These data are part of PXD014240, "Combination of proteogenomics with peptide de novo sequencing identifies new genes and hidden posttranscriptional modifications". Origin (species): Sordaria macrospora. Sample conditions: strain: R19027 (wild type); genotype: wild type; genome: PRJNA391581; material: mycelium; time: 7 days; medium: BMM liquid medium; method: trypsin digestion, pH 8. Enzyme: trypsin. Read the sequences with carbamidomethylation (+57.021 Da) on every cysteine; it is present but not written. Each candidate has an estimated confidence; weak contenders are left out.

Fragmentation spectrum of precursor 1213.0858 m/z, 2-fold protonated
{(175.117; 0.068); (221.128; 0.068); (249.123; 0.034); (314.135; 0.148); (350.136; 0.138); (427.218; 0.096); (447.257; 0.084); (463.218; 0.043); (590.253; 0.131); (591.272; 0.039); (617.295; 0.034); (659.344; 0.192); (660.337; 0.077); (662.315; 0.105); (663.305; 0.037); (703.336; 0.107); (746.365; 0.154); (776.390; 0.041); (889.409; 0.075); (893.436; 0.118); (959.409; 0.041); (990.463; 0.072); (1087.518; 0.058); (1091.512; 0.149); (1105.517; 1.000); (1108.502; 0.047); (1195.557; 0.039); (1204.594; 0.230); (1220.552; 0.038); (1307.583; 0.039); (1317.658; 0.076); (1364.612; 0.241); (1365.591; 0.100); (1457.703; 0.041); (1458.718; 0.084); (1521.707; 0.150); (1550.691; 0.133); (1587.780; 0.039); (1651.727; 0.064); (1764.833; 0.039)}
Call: ADYLQALEGM[Oxidation]IVPDFSPDSNVK
ID confidence: near certain
PTMs: oxidation on M10; Molecular formula: C107H165N25O37S; Error: +2.1 ppm; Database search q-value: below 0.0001; Taxon: Sordaria macrospora; Precursor neutral mass: 2424.157 Da
Fragment matches: b3+ 350.136; y4+ 447.257; b4+ 463.218; b5+ 591.272; y6+ 659.344; b6+ 662.315; y7+ 746.365; y8+ 893.436; y9-H2O+ 990.463; y10-H2O+ 1087.518; y10+ 1105.517; b10+ 1108.502; y11+ 1204.594; y12+ 1317.658; y14+ 1521.707